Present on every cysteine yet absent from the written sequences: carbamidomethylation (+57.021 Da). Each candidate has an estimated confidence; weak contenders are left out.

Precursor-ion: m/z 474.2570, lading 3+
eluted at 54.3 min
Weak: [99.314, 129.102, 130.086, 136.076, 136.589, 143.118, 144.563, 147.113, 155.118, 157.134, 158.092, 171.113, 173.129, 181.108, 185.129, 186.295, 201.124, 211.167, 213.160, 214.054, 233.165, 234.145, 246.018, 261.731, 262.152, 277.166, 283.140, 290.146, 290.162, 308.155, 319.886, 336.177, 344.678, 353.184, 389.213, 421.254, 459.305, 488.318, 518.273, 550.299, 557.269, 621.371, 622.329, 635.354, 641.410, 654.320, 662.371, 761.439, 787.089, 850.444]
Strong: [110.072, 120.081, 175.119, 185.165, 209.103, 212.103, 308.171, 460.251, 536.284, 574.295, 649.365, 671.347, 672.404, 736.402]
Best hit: HAVLDITPNAVDR - very strong, 99%
Modifications: none
Calculated mass: 1419.7470 Da
Error: +1.5 ppm
Explained intensity: 61%
Cleavages seen: 11 of 12
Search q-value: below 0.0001
Observed mass: 1419.749 Da
What each peak is: 110.072 = imm. H; 143.118 = internal AV-CO; 158.092 = y1-NH3; 171.113 = internal AV; 175.119 = y1; 181.108 = a2; 185.165 = internal VL-CO; 209.103 = b2; 212.103 = internal PN; 213.160 = internal VL; 283.140 = internal PNA; 290.146 = y2; 290.162 = b3-H2O; 308.171 = b3; 336.177 = y6^2+; 389.213 = y3; 421.254 = b4; 460.251 = y4; 518.273 = b5-H2O; 536.284 = b5; 557.269 = y5-NH3; 574.295 = y5; 621.371 = a6; 649.365 = b6; 654.320 = y6-NH3; 671.347 = y6

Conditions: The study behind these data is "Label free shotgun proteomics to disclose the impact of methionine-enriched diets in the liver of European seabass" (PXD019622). Species of origin: Dicentrarchus labrax. Conditions of this sample: material: liver; time: 85 days of feeding. Enzyme used for proteolysis: trypsin. The instrument used was Q Exactive.